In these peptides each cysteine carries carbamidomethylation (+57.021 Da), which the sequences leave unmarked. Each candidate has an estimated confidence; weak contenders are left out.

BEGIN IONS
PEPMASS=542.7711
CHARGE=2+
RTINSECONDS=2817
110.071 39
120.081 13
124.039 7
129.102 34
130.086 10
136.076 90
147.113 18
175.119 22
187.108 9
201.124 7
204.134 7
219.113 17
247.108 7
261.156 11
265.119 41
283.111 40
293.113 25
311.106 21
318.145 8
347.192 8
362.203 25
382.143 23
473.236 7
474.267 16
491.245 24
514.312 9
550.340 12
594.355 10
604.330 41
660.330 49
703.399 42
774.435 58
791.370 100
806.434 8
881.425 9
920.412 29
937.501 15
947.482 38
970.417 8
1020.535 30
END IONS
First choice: M(ox)YAVIETGGK (0.99)
Molecular formula: C47H77N11O16S | Monoisotopic mass: 1083.5270 Da | Precursor mass error: +0.6 ppm | Cleavages seen: 9 of 9 | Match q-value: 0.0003 | Order not shown by the fragments: none
Annotated peaks: y1 = 147.113; y2 = 204.134; y3 = 261.156; y4 = 362.203; y5 = 491.245; y6 = 604.330; y7 = 703.399; y8 = 774.435; y9 = 937.501; b2 = 311.106; b3 = 382.143; y1-H2O = 129.102; y1-NH3 = 130.086; y2-NH3 = 187.108; y5-H2O = 473.236; b2-CH4SO = 247.108; b3-CH4SO = 318.145; b9-H2O = 920.412; a2 = 283.111; Imm-Y = 136.076

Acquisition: Proteolysis was carried out with trypsin. Recorded on Orbitrap Exploris 480.